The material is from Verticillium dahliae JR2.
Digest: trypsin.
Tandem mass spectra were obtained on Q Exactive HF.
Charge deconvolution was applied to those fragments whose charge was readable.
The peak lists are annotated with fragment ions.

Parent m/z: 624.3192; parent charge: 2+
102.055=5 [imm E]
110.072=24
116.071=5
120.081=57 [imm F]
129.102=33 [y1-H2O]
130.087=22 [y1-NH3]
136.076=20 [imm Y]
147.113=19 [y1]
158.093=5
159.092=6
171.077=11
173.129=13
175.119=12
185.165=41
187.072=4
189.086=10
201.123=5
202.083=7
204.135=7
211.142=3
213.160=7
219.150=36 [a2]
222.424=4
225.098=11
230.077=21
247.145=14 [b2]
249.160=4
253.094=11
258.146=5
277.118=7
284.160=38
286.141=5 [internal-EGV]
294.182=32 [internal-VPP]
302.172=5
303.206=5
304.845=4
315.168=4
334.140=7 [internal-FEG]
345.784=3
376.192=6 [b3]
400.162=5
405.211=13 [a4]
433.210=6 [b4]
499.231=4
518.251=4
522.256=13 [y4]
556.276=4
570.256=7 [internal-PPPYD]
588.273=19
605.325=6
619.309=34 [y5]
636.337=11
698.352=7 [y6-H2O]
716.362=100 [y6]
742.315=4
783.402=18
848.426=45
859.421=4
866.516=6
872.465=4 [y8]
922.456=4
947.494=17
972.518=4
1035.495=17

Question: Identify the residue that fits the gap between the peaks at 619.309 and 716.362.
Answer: The residue matching the gap of 97.053 is proline (P), residue mass 97.053.

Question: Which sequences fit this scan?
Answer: VFEGVPPPYDK
ID confidence: firm
Alternative assignments: none

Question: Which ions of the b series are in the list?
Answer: b2, b3 and b4.

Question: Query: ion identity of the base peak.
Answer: You are looking at y6 at m/z 716.362, which corresponds to the last 6 residues (PPPYDK), charge 1+.